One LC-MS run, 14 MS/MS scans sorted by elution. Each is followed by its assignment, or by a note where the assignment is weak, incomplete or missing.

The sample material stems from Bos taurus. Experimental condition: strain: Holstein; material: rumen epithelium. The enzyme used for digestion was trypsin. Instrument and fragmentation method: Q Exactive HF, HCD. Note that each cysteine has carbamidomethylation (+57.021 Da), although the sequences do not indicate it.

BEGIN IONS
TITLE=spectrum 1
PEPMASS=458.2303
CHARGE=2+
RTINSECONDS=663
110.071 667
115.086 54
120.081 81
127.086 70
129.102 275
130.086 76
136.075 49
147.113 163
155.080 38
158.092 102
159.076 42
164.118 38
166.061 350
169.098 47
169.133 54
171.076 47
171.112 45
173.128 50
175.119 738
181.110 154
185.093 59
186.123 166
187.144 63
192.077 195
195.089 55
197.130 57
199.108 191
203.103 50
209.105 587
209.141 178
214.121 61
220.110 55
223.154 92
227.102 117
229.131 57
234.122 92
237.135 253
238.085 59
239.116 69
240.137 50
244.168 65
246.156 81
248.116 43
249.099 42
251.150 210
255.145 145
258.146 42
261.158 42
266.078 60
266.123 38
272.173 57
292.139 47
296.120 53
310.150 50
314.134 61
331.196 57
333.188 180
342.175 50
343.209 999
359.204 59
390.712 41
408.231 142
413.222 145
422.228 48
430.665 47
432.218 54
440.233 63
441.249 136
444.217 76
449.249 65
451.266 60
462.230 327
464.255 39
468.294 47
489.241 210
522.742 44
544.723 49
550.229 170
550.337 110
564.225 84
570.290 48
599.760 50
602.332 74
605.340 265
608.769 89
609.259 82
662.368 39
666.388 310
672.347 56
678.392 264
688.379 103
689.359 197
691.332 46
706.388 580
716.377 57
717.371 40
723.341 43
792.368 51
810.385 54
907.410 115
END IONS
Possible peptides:
1. (+26.02)-EASLGGGGGGK: 0.35
2. another sequence or form: 0.65
Identified fragments: y1-H2O 129.102 | y7 489.241 | y9 689.359 | a2 199.108 | y2-H2O 186.123 | y1 147.113 | b2 227.102 | y1-NH3 130.086 | y8 602.332 | b3 314.134 | y6 432.218 | b3-H2O 296.120 | y3 261.158

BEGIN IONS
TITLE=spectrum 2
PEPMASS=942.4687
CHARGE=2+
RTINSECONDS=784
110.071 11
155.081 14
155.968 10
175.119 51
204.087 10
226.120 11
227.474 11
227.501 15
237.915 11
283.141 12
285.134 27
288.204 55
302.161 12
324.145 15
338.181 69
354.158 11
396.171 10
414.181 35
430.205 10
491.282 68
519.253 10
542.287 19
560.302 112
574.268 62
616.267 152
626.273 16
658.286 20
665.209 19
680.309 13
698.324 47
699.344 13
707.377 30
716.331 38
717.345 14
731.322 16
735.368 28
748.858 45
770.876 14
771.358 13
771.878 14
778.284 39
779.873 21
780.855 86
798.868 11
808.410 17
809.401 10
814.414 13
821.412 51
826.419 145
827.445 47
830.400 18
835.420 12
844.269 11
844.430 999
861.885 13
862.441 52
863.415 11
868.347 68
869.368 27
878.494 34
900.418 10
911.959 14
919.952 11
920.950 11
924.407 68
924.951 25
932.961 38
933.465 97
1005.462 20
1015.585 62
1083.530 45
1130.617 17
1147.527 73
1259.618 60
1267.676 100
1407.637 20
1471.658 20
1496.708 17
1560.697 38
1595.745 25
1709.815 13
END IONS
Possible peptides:
1. GRSEADHDKNATIAELR via the M+1 peak: 0.99
Identified fragments: b6 616.267 | y11 1267.676 | p-NH3^2 933.465 | b8 868.347 | y9 1015.585 | y2 288.204 | y1 175.119 | b13^2 698.324 | p-H2O^2 932.961 | b15 1595.745 | y10 1130.617 | y15^2 835.420 | Imm-H 110.071 | b4 430.205

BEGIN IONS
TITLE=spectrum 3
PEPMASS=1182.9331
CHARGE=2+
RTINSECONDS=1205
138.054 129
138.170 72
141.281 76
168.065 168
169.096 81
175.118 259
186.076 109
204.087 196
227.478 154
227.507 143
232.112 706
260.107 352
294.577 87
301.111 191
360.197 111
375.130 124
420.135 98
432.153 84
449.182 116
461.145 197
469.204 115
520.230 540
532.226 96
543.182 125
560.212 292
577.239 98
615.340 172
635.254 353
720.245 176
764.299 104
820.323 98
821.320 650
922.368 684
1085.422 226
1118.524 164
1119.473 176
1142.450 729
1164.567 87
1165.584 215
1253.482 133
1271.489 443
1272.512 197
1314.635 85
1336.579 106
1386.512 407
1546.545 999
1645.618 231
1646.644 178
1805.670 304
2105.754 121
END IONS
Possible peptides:
1. CVN(+0.98)GQCVCDEGYTGEDCGQR: 0.99
Identified fragments: y13 1546.545 | y10 1142.450 | a2 232.112 | y8 922.368 | y7 821.320 | y4 520.230 | y11 1271.489 | y12 1386.512 | y5 635.254 | b2 260.107 | y15 1805.670 | b5 560.212 | y1 175.118 | y14 1645.618 | y9 1085.422 | internal N(+0.98)GQC 461.145 | internal N(+0.98)GQ 301.111 | b6 720.245 | y11-H2O 1253.482 | b5-NH3 543.182 | b3 375.130 | y18 2105.754 | y3 360.197 | y6 764.299 | internal CVC 420.135 | b4 432.153

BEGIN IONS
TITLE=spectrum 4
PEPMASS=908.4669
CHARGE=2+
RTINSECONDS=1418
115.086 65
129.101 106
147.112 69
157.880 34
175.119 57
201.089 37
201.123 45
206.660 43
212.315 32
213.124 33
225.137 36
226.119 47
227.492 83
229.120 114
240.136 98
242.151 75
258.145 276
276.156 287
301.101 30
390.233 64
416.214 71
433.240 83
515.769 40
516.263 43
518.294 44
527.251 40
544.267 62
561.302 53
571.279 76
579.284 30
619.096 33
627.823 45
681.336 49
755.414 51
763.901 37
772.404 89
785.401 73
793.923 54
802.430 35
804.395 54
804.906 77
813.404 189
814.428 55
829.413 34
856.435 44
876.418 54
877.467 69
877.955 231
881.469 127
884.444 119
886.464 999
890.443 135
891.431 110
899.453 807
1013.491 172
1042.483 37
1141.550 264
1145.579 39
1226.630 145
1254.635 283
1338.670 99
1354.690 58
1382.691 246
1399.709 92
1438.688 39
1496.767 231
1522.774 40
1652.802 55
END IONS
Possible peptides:
1. VELQREEEQLQ(+0.98)REK via the M+1 peak: 0.90
Identified fragments: p-NH3^2 899.453 | y2 276.156 | b10 1254.635 | y2-H2O 258.145 | b9 1141.550 | b8 1013.491 | b7 884.444 | b2 229.120 | y1-H2O 129.101 | b9^2 571.279 | y6-NH3 785.401 | y1 147.112 | y4-NH3 544.267 | y12^2 793.923 | y4 561.302 | b6 755.414 | b10^2 627.823 | a2 201.123 | b12-NH3 1522.774 | y6 802.430

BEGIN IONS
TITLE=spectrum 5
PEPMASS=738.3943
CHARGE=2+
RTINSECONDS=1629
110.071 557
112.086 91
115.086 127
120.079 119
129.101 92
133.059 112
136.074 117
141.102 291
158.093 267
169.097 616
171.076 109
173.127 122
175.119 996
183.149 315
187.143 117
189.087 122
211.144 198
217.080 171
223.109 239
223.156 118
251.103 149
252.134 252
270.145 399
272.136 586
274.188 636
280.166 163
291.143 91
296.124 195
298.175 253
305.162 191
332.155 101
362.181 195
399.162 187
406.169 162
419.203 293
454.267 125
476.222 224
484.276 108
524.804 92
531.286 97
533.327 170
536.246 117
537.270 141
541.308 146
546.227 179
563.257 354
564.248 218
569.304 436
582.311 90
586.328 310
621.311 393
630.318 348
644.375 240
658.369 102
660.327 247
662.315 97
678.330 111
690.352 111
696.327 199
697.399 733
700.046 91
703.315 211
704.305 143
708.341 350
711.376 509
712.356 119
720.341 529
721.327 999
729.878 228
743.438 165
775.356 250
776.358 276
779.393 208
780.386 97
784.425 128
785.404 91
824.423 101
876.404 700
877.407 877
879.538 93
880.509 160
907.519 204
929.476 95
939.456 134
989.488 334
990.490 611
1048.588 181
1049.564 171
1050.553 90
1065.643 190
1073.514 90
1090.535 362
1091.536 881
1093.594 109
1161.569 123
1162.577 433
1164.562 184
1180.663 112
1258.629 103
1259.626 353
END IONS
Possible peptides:
1. RDPSLKPLSVSYN: 0.65
2. another sequence or form: 0.35
Identified fragments: b6 697.399 | b2 272.136 | b5 569.304 | p-NH3^2 729.878 | y7 779.393 | y2 296.124 | a5 541.308 | b8^2 454.267 | Imm-Y 136.074 | y1 133.059 | b11 1180.663 | Imm-R-NH3 112.086

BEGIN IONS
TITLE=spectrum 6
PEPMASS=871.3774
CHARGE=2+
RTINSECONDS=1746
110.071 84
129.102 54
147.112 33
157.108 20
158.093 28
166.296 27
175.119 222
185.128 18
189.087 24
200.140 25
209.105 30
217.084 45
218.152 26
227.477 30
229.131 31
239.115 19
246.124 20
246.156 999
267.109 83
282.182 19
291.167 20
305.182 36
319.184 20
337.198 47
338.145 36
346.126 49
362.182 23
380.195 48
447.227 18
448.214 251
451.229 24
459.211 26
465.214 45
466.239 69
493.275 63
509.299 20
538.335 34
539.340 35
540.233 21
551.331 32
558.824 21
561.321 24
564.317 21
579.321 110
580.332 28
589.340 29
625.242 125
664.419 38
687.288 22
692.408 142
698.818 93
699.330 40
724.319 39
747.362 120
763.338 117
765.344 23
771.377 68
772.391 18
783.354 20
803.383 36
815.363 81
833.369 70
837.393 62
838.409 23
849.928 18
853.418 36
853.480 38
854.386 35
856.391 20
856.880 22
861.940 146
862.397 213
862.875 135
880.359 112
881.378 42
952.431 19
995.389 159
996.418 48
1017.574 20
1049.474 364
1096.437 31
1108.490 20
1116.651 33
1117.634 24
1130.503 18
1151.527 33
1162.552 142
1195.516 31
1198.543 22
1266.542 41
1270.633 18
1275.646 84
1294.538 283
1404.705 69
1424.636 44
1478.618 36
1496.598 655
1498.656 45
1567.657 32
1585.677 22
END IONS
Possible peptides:
1. SEELAVNDDLADSDAR with a sodium ion in place of a proton (+21.982 Da); the site is not settled: 0.90
Identified fragments: y2 246.156 | b14 1496.598 | b12 1294.538 | y4 448.214 | y1 175.119 | y8 862.397 | b9 995.389 | p-NH3^2 862.875 | y7 747.362 | y14^2 763.338 | b8 880.359 | y13^2 698.818 | b3 346.126 | b2 217.084 | a12 1266.542 | y2-NH3 229.131 | y1-NH3 158.093 | b4 459.211 | a2 189.087 | b10 1108.490 | y1-H2O 157.108 | internal LA 185.128

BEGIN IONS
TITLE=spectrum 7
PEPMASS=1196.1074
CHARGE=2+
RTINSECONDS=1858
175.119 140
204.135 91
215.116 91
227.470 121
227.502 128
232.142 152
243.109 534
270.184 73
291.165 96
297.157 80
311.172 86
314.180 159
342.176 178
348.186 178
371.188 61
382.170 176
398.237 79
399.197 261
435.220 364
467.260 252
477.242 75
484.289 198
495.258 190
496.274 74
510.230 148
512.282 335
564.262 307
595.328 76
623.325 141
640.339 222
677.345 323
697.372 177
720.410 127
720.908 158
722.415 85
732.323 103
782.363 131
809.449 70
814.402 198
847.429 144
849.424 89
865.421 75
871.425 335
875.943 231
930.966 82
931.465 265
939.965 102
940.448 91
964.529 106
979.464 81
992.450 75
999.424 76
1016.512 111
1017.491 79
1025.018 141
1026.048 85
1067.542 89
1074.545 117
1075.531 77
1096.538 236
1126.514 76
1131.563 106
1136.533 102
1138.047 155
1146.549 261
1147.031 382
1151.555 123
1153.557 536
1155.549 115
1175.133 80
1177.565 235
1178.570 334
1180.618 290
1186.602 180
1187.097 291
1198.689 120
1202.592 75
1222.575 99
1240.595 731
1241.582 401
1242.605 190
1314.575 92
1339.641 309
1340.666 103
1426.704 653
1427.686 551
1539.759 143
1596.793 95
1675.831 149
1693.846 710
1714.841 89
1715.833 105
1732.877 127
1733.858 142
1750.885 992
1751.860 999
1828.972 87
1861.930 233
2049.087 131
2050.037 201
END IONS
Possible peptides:
1. GGQVGLQGPGLSVSGPQGHLESGSGK via the M+1 peak: 0.99
Identified fragments: y19 1750.885 | y13 1240.595 | y18 1693.846 | y15 1426.704 | y12 1153.557 | b3 243.109 | y5 435.220 | b6 512.282 | y9 871.425 | y7 677.345 | y14 1339.641 | y6 564.262 | p-NH3^2 1187.097 | y20-NH3^2 931.465 | b5 399.197 | y11 1096.538 | y19^2 875.943 | b7 640.339 | a6 484.289 | y8 814.402 | b6-NH3 495.258 | p-H2O^2 1186.602 | b4 342.176 | y4 348.186 | b8 697.372 | b5-NH3 382.170 | a4 314.180 | y18-H2O 1675.831 | y18^2 847.429 | y16 1539.759 | y19-NH3 1733.858 | y22^2 1025.018 | y19-H2O 1732.877 | y23^2 1074.545 | y22-NH3^2 1016.512 | b11 964.529 | y20^2 939.965 | y12-NH3 1136.533 | y13-H2O 1222.575 | y3 291.165 | y17 1596.793 | y2 204.135 | a3 215.116 | y20-H2O^2 930.966 | internal QVGL 398.237

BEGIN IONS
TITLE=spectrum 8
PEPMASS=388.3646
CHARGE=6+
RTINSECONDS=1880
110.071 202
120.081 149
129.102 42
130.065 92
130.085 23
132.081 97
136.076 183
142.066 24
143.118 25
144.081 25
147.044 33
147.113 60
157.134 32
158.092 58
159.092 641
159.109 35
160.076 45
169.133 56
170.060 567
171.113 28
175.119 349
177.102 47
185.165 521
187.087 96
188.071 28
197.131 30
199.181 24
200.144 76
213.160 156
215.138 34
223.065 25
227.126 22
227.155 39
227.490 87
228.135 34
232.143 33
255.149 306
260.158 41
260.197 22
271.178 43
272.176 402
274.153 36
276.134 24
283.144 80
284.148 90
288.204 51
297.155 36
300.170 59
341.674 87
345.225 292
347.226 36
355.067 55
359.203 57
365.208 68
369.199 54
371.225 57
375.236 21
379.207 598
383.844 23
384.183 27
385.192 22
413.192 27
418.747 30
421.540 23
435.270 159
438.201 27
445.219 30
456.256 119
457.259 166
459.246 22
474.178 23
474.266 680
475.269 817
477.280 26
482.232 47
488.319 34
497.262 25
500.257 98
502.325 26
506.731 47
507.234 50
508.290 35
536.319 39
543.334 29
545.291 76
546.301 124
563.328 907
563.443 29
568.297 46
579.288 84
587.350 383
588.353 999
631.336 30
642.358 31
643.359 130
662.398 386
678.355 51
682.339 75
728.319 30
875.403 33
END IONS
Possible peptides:
1. PAQLHIGFQALHHFCAQHGR: 0.90
Identified fragments: y1 175.119 | Imm-H 110.071 | Imm-F 120.081 | b6-NH3 643.359 | y1-NH3 158.092 | b7^2 359.203 | y3 369.199 | y8^2+i 507.234 | y8^2 506.731 | y5 568.297 | b3 297.155 | b5^2 274.153 | y7 875.403 | y2 232.143 | y11^3 445.219 | y6 728.319 | y7^2 438.201 | y4 497.262 | y5-NH3^2 276.134 | y10^3 421.540 | y9^3 383.844

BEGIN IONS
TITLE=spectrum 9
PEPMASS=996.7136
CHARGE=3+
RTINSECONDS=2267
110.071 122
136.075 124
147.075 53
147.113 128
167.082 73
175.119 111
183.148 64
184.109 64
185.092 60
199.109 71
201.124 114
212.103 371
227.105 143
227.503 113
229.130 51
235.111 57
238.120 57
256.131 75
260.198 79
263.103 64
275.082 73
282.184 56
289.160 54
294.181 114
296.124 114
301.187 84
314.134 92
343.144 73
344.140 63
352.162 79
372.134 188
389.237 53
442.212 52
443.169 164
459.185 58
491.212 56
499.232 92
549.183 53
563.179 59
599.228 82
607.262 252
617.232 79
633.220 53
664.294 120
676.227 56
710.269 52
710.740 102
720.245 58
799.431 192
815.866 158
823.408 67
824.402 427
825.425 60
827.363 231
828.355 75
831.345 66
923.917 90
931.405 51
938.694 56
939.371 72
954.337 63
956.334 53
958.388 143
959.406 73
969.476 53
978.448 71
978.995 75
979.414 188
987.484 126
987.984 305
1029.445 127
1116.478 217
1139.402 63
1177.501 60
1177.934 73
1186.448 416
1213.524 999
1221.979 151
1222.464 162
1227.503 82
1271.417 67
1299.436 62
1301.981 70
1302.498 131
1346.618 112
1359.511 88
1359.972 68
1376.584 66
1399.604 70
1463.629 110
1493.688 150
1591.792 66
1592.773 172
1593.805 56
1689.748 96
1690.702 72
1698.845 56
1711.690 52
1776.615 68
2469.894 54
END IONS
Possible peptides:
1. SSPNCAPECNCPESYPSAMYCDELK and a sodium ion in place of a proton (+21.982 Da), position not fixed by the fragments: 0.90
Identified fragments: y10 1213.524 | y19^2 1186.448 | y10^2 607.262 | y6 827.363 | y9 1116.478 | internal PNC 372.134 | internal PNCA 443.169 | y20^2 1221.979 | y7 958.388 | y1 147.113 | y8 1029.445 | Imm-Y 136.075 | y5 664.294 | y12 1463.629 | b6-H2O 599.228 | b6 617.232 | y2 260.198 | y19-NH3^2 1177.934 | y21^2 1301.981 | y11 1376.584 | y23^3 938.694 | y3 389.237 | a2 147.075 | y14 1711.690

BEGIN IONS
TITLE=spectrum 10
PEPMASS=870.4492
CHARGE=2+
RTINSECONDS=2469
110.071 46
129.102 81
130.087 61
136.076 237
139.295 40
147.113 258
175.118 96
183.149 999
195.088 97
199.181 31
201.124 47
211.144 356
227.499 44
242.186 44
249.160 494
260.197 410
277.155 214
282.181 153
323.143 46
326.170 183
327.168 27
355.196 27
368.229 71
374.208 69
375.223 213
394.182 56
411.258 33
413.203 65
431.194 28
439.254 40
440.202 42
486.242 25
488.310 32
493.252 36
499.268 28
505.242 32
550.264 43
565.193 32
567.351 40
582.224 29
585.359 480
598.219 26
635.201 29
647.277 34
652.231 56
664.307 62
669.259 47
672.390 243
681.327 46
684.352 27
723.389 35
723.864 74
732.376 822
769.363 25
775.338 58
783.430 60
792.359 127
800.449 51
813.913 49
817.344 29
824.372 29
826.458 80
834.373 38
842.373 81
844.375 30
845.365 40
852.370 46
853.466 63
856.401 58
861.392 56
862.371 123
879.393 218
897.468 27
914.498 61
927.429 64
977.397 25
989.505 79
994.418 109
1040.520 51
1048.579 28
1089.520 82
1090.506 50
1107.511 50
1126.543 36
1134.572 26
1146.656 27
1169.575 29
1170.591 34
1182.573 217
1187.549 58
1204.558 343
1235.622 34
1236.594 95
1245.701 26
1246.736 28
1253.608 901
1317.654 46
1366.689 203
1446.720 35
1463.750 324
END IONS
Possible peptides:
1. LYPIANGN(-17.03)NQSPIDIK: 0.35
2. LYPIAN(-17.03)GNNQSPIDIK: 0.35
3. another sequence or form: 0.30
Too few site-determining ions to place the modification firmly.
Identified fragments for the leading candidate: internal PI-CO 183.149 | y12 1253.608 | y14^2 732.376 | a2 249.160 | y5 585.359 | y2 260.197 | internal PI 211.144 | y14 1463.750 | y1 147.113 | y6 672.390 | Imm-Y 136.076 | y11 1182.573 | b2 277.155 | y3 375.223 | y13 1366.689 | internal PID 326.170 | internal PIA 282.181 | y12-NH3 1236.594 | y1-H2O 129.102 | y14-NH3^2 723.864 | b3 374.208 | internal SPID 413.203 | y8 914.498 | y1-NH3 130.087 | y7-NH3 783.430 | y7 800.449 | y15^2 813.913 | y2-H2O 242.186 | internal PIANGN(-17.03) 550.264 | y5-H2O 567.351 | internal PIDI 439.254 | y14-NH3 1446.720 | y4 488.310 | y8-NH3 897.468

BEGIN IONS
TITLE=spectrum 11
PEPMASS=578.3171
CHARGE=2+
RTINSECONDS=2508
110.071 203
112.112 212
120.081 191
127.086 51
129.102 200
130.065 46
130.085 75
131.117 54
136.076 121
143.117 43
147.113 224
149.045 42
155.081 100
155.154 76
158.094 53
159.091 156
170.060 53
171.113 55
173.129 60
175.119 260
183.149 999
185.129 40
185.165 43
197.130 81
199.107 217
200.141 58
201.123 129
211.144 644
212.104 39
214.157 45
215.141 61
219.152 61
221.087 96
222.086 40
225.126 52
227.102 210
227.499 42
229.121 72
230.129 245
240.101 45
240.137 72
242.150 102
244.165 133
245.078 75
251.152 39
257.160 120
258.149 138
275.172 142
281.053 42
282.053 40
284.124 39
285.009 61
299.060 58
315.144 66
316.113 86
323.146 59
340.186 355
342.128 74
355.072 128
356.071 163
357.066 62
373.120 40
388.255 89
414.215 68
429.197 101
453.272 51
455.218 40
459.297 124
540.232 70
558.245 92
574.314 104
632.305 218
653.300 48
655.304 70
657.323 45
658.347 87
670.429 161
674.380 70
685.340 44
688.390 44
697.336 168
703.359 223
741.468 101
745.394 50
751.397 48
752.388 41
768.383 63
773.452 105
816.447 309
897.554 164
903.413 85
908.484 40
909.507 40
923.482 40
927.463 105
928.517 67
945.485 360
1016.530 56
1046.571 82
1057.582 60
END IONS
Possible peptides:
1. (+26.02)-LAELEDALQK: 0.85
2. another sequence or form: 0.15
Identified fragments: a2 183.149 | b2 211.144 | y8 945.485 | b3 340.186 | y7 816.447 | y1 147.113 | y6 703.359 | a1 112.112 | y1-H2O 129.102 | b6 697.336 | y2 275.172 | y2-NH3 258.149 | y4 459.297 | y2-H2O 257.160 | y8-H2O 927.463 | y5 574.314 | internal LEDA 429.197 | y3 388.255 | internal EDA 316.113 | y1-NH3 130.085 | b7 768.383 | y9 1016.530 | b4 453.272 | y6-H2O 685.340

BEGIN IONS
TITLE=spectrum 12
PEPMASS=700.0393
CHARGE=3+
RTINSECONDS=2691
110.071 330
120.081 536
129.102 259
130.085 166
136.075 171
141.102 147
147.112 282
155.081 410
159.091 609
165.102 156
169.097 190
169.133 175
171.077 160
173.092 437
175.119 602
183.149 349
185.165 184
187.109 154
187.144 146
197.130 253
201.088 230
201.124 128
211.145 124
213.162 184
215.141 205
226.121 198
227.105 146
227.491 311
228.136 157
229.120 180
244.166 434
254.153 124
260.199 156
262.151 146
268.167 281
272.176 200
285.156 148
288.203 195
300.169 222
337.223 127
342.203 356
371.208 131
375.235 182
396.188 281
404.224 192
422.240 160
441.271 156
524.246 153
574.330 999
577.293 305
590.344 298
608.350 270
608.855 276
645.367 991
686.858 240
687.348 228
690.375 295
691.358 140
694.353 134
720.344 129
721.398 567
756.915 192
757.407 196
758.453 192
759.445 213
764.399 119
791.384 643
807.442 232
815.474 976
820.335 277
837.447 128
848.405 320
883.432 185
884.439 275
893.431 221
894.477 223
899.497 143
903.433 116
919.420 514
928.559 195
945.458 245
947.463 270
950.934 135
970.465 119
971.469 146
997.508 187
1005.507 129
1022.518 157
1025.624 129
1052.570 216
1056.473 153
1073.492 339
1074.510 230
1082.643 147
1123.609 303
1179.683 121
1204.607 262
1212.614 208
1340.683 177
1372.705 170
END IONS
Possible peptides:
1. GAP(+15.99)GPQGPP(+15.99)GAPGPLGIAGLTGAR: 0.60
2. GAPGP(+15.99)QGPP(+15.99)GAPGPLGIAGLTGAR: 0.05
3. another sequence or form: 0.35
Too few site-determining ions to place the modification firmly.
Identified fragments for the leading candidate: y6 574.330 | y7 645.367 | y9 815.474 | y1 175.119 | b11 919.420 | b13 1073.492 | y13^2 590.344 | b5 396.188 | internal GPL 268.167 | y10 928.559 | y4 404.224 | y8 758.453 | internal PGPLG 422.240 | b6 524.246 | b13-NH3 1056.473 | y12 1082.643 | p-NH3^3 694.353 | y11 1025.624 | y13 1179.683

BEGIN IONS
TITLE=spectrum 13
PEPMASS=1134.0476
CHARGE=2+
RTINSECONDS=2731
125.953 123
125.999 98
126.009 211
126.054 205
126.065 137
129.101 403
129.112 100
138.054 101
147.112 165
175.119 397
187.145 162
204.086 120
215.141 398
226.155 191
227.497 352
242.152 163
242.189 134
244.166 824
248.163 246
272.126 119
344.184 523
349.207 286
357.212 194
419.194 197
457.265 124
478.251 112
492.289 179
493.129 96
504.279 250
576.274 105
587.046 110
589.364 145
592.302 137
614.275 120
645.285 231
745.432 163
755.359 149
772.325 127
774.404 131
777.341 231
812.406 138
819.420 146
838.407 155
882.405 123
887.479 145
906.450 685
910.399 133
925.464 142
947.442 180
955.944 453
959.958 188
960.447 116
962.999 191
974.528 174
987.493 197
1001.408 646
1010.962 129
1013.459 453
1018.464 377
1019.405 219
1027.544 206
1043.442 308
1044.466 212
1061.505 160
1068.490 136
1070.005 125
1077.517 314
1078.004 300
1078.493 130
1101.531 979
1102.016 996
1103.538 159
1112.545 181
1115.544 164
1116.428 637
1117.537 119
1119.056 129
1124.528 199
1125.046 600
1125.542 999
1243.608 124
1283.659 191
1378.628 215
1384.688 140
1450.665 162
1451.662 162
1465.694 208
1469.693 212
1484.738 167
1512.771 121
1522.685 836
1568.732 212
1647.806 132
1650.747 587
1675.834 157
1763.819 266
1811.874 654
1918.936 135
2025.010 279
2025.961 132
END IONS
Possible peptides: not identified

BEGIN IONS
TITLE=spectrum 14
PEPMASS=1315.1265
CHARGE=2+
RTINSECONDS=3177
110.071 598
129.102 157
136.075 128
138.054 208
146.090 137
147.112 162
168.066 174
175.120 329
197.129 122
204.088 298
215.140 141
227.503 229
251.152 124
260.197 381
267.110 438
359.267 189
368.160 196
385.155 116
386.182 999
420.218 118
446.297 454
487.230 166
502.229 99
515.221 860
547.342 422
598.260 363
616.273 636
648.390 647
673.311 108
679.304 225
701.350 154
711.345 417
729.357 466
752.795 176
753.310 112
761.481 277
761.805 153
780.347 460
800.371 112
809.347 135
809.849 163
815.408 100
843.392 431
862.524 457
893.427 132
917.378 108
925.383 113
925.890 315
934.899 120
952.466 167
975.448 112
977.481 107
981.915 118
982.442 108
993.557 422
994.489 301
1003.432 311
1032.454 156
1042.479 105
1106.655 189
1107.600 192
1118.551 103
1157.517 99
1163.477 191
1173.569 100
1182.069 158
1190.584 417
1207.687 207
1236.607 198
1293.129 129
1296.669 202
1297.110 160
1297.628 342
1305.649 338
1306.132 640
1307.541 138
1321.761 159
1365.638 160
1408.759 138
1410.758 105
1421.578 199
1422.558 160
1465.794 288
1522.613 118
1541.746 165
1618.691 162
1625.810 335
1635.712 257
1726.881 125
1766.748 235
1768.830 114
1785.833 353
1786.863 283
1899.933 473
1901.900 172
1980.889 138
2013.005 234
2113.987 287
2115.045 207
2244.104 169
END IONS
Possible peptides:
1. TFHETLNCCGSNTLMTLTTSVLK via the M+1 peak: 0.99
Identified fragments: b3 386.182 | b4 515.221 | y6 648.390 | p-NH3^2 1306.132 | b5 616.273 | Imm-H 110.071 | y17 1899.933 | b6 729.357 | y8 862.524 | y4 446.297 | internal HE 267.110 | b7 843.392 | y5 547.342 | y9 993.557 | b6-H2O 711.345 | y21^2 1190.584 | y2 260.197 | b5-H2O 598.260 | y16 1785.833 | y15 1625.810 | b16-NH3^2 925.890 | b8 1003.432 | y14 1465.794 | y19 2113.987 | y7 761.481 | b14 1635.712 | b15 1766.748 | y18 2013.005 | y11 1207.687 | b12 1421.578 | b9 1163.477 | y3 359.267 | y10 1106.655 | b13-H2O^2 752.795 | a4 487.230 | b14-NH3^2 809.849 | b14-NH3 1618.691 | y1 147.112 | y12 1321.761 | y21-NH3^2 1182.069 | y1-H2O 129.102 | b18-H2O^2 1032.454 | b13^2 761.805 | internal TL 215.140 | b17 1980.889 | y13 1408.759 | b14-H2O^2 809.347 | y16^2 893.427 | internal TL-H2O 197.129 | b17-H2O^2 981.915 | b13 1522.613 | y16-NH3 1768.830 | b16-H2O^2 925.383 | a7 815.408